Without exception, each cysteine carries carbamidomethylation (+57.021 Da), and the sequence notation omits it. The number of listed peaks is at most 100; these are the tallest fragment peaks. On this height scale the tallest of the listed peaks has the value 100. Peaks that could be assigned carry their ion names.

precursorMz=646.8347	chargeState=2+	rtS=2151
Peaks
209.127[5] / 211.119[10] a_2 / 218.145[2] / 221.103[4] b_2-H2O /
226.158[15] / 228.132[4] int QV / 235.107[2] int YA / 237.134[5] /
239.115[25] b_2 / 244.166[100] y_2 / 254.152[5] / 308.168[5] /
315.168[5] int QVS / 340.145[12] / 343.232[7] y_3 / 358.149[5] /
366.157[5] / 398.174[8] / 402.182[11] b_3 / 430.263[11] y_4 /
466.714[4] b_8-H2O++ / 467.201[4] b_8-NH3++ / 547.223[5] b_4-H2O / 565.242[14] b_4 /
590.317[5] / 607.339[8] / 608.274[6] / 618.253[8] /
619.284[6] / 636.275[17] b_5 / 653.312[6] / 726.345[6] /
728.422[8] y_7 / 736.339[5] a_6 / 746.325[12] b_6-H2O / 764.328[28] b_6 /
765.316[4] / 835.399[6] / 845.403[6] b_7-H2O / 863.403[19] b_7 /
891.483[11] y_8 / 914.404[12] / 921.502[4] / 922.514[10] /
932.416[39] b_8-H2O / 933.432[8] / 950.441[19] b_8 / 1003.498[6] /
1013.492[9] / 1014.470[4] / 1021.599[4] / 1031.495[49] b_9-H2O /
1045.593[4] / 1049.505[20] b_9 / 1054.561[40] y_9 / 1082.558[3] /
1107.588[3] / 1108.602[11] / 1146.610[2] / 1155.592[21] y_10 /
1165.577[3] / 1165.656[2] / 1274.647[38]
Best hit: HTYYAQVSVPK
Posterior probability: 99%
Other contenders: none
Modified residues: none
Error: -1.0 ppm
Bonds covered: 9 of 10
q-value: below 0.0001
Neutral mass: 1291.655 Da
Residues the ladder does not order: P10-K11

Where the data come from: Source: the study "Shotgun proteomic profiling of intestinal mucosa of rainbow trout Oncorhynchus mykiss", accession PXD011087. Sample: Oncorhynchus mykiss. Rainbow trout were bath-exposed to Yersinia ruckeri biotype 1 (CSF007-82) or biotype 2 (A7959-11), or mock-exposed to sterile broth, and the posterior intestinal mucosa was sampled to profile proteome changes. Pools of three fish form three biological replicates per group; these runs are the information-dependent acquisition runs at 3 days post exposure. Enzymatic digestion was performed using trypsin. Spectrometer: TripleTOF 5600.